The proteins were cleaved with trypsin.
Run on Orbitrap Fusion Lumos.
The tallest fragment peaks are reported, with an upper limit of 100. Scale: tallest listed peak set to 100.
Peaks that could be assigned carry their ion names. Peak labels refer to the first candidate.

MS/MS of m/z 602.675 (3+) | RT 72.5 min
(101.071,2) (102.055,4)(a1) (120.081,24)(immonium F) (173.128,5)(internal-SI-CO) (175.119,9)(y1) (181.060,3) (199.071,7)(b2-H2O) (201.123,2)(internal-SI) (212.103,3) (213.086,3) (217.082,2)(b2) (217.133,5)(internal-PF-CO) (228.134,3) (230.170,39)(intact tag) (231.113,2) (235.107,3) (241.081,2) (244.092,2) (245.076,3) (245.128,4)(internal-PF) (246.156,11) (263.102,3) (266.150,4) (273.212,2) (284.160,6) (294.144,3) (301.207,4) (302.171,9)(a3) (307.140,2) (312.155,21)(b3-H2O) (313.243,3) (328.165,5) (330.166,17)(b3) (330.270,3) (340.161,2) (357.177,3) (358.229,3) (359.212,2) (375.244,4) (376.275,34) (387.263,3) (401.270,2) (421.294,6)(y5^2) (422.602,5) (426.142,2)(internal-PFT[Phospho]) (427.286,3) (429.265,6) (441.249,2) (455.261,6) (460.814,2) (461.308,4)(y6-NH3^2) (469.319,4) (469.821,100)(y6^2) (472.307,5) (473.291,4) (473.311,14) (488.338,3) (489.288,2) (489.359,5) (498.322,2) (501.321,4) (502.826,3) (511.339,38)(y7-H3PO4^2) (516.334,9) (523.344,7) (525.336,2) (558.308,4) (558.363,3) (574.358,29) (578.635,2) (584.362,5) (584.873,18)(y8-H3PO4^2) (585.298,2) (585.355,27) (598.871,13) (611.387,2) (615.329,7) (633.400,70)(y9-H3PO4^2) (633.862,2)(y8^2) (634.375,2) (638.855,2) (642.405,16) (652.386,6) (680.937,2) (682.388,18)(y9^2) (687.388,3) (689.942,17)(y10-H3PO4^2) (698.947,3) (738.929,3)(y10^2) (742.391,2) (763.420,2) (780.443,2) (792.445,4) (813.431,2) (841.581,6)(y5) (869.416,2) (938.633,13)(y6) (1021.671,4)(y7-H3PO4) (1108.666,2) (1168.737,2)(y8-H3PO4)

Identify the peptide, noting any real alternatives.
[Acetyl]-SSILPFT[Phospho]PPIVK[TMT6plex]R - 99%

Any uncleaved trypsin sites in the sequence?
The missed-cleavage count is 1, with no cut after K12.

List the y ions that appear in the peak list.
y1, y5, y6, y8, y9 and y10.